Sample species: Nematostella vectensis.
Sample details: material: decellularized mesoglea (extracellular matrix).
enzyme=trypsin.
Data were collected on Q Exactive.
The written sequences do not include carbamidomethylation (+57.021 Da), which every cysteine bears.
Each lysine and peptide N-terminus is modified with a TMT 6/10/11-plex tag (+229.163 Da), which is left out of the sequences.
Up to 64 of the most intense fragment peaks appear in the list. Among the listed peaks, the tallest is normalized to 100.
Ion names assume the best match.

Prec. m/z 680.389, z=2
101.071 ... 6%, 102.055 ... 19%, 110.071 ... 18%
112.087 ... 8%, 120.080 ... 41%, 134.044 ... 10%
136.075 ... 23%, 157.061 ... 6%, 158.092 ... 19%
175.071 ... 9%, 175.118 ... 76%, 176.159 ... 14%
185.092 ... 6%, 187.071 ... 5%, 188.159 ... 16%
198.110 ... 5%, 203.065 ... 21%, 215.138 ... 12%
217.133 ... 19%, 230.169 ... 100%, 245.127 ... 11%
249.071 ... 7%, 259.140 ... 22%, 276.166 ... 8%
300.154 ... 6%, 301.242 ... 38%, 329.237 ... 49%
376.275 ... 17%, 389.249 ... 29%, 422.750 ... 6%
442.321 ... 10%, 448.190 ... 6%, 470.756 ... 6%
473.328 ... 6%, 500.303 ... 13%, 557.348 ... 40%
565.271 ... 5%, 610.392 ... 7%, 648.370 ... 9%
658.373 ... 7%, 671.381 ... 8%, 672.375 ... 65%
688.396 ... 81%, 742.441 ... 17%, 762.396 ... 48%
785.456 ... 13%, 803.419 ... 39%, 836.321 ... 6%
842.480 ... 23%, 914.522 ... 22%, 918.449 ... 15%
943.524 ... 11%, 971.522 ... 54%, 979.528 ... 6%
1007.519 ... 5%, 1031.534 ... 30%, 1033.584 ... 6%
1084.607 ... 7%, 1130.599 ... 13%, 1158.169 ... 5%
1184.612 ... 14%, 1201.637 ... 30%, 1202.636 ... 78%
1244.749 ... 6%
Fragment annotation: 230.169 intact tag, 688.396 y6, 175.118 y1, 672.375 b4, 971.522 b7, 329.237 b1, 557.348 b3, 803.419 y7, 301.242 a1, 1031.534 y9, 389.249 y3, 842.480 b6, 259.140 y2-NH3, 158.092 y1-NH3, 102.055 Imm-E, 918.449 y8, 785.456 b5, 215.138 internal LT, 943.524 a7, 442.321 b2, 112.087 Imm-R-NH3, 671.381 p-H2O 2+, 276.166 y2, 1084.607 b8, 300.154 internal LGE, 187.071 internal GE
Match: VLDDLGELTR
Conf.: confident
Elemental formula: C56[13C]4H103N14[15N]O20
Calculated mass: 1358.7608 Da
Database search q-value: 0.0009
Stretches of unproven order: none